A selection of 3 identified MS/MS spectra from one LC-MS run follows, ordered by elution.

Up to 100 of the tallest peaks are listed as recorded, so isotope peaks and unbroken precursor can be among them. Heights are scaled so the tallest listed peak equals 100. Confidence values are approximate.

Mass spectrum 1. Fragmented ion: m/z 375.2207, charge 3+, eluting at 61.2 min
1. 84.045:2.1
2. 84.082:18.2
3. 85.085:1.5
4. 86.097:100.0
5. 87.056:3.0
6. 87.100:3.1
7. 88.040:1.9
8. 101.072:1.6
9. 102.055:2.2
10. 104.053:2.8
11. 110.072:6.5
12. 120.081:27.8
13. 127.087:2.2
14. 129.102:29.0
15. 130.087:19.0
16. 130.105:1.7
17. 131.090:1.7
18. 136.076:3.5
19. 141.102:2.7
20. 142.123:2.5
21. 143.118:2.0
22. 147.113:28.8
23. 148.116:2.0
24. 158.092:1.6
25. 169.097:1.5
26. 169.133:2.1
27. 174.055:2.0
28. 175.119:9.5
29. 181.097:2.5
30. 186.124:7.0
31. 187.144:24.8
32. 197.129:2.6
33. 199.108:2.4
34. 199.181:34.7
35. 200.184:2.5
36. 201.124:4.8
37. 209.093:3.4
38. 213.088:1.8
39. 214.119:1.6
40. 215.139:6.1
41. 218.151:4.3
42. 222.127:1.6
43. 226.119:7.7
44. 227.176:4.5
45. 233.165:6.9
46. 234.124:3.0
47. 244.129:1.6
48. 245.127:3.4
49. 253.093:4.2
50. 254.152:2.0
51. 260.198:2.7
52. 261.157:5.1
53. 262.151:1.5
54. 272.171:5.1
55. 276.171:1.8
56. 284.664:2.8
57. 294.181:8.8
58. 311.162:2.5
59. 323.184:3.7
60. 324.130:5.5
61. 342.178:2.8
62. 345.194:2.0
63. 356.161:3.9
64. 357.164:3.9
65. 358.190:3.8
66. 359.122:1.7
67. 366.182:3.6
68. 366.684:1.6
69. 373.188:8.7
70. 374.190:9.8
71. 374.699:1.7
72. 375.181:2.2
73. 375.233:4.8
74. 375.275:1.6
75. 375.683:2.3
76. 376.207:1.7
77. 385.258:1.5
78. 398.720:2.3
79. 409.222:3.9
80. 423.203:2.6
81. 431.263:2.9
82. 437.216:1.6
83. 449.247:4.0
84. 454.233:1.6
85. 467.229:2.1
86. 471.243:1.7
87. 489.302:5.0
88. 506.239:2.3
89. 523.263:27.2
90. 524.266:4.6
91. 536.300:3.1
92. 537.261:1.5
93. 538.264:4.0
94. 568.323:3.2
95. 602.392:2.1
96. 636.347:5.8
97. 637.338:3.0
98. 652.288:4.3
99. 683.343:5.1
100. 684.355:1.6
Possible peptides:
1) LLTLDHAVNK [99%]
Formula: C50H86N14O15; Intensity explained: 49%; Protein: Nucleolar GTP-binding protein 1 (nog-1, O44411); Location: 542-551; Protein's organism: Caenorhabditis elegans; Order not fixed by the main ion series: A7-V8
Peaks accounted for:
147.11 → y1+
261.16 → y2+
431.26 → y4+
568.32 → y5+
284.66 → y5++
683.34 → y6+
342.18 → y6++
398.72 → y7++
449.25 → y8++
227.18 → b2+
129.10 → y1-H2O+
130.09 → y1-NH3+
244.13 → y2-NH3+
199.18 → a2+
324.13 → int DHA
423.20 → int DHAV
437.22 → int LDHA
467.23 → int TLDH
84.08 → imm K-NH3
86.10 → imm L/I
87.06 → imm N
88.04 → imm D
110.07 → imm H
85.09 → imm K-NH3 13C
87.10 → imm L/I 13C
130.11 → y1-H2O+ 13C
131.09 → y1-NH3+ 13C
148.12 → y1+ 13C
200.18 → a2+ 13C

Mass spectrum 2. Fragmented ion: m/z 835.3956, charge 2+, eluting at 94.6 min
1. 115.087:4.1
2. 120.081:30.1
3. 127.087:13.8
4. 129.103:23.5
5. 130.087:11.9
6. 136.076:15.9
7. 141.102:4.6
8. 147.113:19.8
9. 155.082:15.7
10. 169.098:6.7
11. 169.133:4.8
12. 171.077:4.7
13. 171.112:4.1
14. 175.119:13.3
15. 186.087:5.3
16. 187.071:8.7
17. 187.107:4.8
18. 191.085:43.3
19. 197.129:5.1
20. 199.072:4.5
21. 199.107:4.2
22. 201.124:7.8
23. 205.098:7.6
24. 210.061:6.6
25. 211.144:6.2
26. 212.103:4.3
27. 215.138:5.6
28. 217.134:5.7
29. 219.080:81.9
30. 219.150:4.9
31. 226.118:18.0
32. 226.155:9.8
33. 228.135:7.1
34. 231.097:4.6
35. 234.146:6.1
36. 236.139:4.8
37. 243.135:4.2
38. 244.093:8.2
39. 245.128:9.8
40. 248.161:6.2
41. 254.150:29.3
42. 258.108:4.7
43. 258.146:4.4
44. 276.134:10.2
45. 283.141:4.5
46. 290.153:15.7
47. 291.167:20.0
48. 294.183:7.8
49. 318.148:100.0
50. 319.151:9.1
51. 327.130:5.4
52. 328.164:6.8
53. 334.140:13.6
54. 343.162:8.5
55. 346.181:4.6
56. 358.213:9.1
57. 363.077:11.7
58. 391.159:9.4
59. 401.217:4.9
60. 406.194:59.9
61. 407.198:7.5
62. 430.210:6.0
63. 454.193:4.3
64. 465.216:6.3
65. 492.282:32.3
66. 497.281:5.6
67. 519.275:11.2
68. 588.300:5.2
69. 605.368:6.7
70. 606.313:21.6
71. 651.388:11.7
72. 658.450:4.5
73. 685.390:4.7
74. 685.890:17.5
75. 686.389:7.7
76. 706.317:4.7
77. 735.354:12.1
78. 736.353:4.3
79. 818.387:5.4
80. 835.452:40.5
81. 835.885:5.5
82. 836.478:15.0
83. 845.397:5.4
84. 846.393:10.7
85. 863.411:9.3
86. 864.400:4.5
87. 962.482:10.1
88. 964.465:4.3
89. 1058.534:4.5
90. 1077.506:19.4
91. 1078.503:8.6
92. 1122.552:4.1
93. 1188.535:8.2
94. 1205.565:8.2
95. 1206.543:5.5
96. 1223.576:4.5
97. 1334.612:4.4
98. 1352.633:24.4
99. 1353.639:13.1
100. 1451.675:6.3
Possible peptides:
1) M[Oxidation]AVFQDVQESIDGSK [99%]
Formula: C70H112N18O27S; Intensity explained: 60%; Protein: Protein Skeletor (CELE_F20D1.3, Q93535); Location: 28-42; Protein's organism: Caenorhabditis elegans; Order not fixed by the main ion series: M1-A2
Peaks accounted for:
147.11 → y1+
234.15 → y2+
291.17 → y3+
406.19 → y4+
519.28 → y5+
606.31 → y6+
735.35 → y7+
863.41 → y8+
962.48 → y9+
1077.51 → y10+
1205.57 → y11+
1352.63 → y12+
219.08 → b2+
318.15 → b3+
465.22 → b4+
129.10 → y1-H2O+
130.09 → y1-NH3+
588.30 → y6-H2O+
845.40 → y8-H2O+
846.39 → y8-NH3+
1188.54 → y11-NH3+
1334.61 → y12-H2O+
155.08 → b2-CH4SO+
254.15 → b3-CH4SO+
401.22 → b4-CH4SO+
191.09 → a2+
290.15 → a3+
171.11 → int AV
201.12 → int SI
228.14 → int VQ
244.09 → int QD
258.11 → int QE
276.13 → int FQ
343.16 → int QDV
391.16 → int FQD
120.08 → imm F
319.15 → b3+ 13C
407.20 → y4+ 13C
736.35 → y7+ 13C
1078.50 → y10+ 13C
1353.64 → y12+ 13C

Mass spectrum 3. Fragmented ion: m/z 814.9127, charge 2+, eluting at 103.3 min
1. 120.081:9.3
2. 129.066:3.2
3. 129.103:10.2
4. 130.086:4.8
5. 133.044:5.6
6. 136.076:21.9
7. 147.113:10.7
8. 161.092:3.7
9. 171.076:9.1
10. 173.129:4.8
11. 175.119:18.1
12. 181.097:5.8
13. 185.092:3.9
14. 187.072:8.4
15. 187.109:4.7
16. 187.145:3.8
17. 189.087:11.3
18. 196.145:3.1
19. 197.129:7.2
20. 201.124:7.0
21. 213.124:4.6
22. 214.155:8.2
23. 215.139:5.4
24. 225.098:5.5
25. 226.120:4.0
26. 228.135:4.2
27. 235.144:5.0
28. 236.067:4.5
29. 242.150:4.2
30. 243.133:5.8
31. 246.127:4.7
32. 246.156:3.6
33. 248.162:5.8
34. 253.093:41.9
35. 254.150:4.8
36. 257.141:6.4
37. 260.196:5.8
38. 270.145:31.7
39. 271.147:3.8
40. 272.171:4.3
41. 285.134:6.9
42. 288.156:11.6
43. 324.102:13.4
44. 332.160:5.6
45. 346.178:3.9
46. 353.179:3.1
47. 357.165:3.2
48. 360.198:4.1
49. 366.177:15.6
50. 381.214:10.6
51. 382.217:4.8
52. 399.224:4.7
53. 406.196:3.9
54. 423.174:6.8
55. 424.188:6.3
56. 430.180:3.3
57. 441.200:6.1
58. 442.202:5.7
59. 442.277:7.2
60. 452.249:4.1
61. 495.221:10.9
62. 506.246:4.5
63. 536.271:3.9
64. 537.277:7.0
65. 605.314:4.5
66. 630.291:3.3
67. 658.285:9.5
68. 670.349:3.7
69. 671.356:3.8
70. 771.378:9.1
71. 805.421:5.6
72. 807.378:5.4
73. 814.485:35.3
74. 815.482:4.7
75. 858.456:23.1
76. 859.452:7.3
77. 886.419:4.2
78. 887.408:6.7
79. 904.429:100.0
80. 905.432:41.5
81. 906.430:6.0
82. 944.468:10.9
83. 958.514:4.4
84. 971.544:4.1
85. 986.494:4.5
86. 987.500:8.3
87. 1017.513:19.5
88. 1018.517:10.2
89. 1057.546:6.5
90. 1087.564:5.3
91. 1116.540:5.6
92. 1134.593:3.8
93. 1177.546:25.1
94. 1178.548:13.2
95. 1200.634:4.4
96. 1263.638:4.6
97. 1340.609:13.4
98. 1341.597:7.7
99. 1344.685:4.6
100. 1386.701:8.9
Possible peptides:
1) DHLEYLPGVVEETK [99%]
Formula: C73H113N17O25; Intensity explained: 22%; Protein: N-acylethanolamine-hydrolyzing acid amidase (Y55D5A.3, Q9GUI1); Location: 43-56; Protein's organism: Caenorhabditis elegans; Order not fixed by the main ion series: D1-H2, P7-V9
Peaks accounted for:
147.11 → y1+
248.16 → y2+
506.25 → y4+
605.31 → y5+
858.46 → y8+
971.54 → y9+
1134.59 → y10+
1263.64 → y11+
253.09 → b2+
366.18 → b3+
495.22 → b4+
658.29 → b5+
771.38 → b6+
129.10 → y1-H2O+
130.09 → y1-NH3+
225.10 → a2+
630.29 → a5+
254.15 → int PGV
406.20 → int LEY
136.08 → imm Y
Further peaks fit a co-eluting peptide: TSVYC[Carbamidomethyl]LPSSNSWAR (2+), giving y1+ 175.12, b2+ 189.09, y2+ 246.16, b3+ 288.16, y7+ 807.38, y8+ 904.43, y9+ 1017.51, y10+ 1177.55, y11+ 1340.61

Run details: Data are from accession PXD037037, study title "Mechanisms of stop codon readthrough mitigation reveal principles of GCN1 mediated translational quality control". The study covers Caenorhabditis elegans and Homo sapiens. Worm lysates were used for GFP-Trap or UV-crosslinked biotinylated-probe mRNA pull-down. Bound proteins were digested on-bead with the iST kit (trypsin) and measured label-free on a Q Exactive HF. Proteolysis: trypsin. Tandem mass spectra were obtained on Q Exactive HF by means of HCD fragmentation.